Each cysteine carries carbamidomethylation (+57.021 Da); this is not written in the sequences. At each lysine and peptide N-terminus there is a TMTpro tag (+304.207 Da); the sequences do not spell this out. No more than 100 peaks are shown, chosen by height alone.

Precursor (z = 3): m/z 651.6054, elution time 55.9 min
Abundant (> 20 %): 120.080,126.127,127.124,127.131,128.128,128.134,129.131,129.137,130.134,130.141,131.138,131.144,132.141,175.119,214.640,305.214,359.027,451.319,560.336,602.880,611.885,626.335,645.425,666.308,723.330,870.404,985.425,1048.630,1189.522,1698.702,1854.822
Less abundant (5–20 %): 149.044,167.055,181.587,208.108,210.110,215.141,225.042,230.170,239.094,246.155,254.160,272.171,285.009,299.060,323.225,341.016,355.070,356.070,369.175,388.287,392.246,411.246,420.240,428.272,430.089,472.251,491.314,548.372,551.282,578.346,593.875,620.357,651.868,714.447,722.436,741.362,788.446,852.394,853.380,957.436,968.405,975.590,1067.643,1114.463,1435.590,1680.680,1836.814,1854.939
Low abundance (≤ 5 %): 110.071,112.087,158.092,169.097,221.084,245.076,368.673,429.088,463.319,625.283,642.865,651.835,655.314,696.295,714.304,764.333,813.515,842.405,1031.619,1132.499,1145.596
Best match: DMDGFDEDS[Phospho]EPRR
Assignment confidence: 0.99
Modifications: phosphorylation on S9; Molecular formula: C70[13C]7H119N20[15N]2O33PS; Monoisotopic mass: 1951.7944 Da; Precursor mass error: -0.0 ppm; Share of listed intensity explained: 53%; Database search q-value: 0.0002; Protein match: 45 kDa calcium-binding protein (Sdf4, Q61112); Position in protein: 85-97; Taxon: Mus musculus
Fragment assignments:
175.119	y1
428.272	y3
214.640	y3²⁺
420.240	b1
551.282	b2
666.308	b3
723.330	b4
870.404	b5
985.425	b6
1114.463	b7
158.092	y1-NH3
411.246	y3-NH3
626.335	y5-H3PO4
741.362	y6-H3PO4
1132.499	y9-H3PO4
1189.522	y10-H3PO4
1435.590	y12-H3PO4
852.394	b5-H2O
392.246	a1
842.405	a5
957.436	a6
112.087	immonium R-NH3
120.080	immonium F
305.214	whole tag
126.127	reporter ion
127.124	reporter ion
127.131	reporter ion
128.128	reporter ion
128.134	reporter ion
129.131	reporter ion
129.137	reporter ion
130.134	reporter ion
130.141	reporter ion
131.138	reporter ion
131.144	reporter ion
132.141	reporter ion
215.141	y3²⁺+i

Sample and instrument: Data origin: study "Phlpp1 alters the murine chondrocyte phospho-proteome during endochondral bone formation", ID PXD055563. The sample analysed here came from Mus musculus. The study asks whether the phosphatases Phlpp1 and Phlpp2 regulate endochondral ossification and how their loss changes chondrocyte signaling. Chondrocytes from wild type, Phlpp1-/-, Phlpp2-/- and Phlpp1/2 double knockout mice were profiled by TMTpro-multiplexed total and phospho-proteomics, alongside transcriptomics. Conditions of this sample: material: chondrocytes; extract: phosphopeptide enriched (Fe-NTA); fraction: 11. Digest: trypsin. Spectra from Orbitrap Fusion Lumos.